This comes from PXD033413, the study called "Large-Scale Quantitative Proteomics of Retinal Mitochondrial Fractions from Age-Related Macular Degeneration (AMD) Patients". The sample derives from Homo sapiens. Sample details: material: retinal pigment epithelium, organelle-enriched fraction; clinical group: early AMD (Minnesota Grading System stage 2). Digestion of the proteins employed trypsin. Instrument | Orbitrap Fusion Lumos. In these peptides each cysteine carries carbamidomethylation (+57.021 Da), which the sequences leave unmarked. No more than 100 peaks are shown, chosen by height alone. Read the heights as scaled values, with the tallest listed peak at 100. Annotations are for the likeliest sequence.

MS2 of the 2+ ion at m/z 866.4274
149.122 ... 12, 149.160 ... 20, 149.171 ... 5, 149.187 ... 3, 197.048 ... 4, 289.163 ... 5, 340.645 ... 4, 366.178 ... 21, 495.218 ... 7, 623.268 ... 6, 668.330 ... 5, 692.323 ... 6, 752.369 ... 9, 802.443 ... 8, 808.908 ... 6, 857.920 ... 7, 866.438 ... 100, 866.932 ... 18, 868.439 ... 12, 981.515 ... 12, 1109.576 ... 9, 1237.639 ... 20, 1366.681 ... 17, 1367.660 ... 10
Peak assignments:
289.163 → y2
668.330 → y5
868.439 → y7
981.515 → y8
1109.576 → y9
1237.639 → y10
1366.681 → y11
752.369 → y12^2
808.908 → y13^2
366.178 → b3
495.218 → b4
623.268 → b5
857.920 → parent-NH3^2
Candidate sequences:
1) DLHEQQLSLNQHNR (0.99)
Mods: none; Molecular formula: C71H114N26O25; Monoisotopic mass: 1730.8448 Da; Error: -2.7 ppm; Share of listed intensity explained: 42%; Cleavages seen: 9 of 13; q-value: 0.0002; Neutral mass: 1730.840 Da